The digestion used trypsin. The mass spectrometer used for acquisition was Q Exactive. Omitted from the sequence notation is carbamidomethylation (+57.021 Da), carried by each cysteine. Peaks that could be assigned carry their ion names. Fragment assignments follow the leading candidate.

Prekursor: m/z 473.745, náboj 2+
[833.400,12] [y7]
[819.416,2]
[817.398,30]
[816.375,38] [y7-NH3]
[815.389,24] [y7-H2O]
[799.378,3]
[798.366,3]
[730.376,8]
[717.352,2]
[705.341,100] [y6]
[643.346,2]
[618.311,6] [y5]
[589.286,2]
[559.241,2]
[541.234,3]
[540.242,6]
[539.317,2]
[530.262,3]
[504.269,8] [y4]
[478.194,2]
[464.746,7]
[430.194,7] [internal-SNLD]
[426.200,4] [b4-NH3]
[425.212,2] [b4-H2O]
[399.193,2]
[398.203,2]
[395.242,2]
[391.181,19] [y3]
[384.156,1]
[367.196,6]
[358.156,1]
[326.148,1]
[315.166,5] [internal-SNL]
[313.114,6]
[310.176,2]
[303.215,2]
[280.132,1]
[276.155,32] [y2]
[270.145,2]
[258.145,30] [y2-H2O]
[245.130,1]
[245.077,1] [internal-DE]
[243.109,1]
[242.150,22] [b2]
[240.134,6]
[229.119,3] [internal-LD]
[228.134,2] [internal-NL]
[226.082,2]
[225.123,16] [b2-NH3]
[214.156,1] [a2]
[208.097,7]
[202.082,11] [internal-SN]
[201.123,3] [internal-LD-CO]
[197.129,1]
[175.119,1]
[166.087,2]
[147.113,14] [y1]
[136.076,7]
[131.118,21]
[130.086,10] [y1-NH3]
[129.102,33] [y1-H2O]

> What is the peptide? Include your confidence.
IQSNLDEK (confidence 0.99)
Looks chimeric with: KSSLYGYK, 2+, precursor 473.26. Ions: y2 310.176, y3 367.196, y4 530.262, y5 643.346, y6 730.376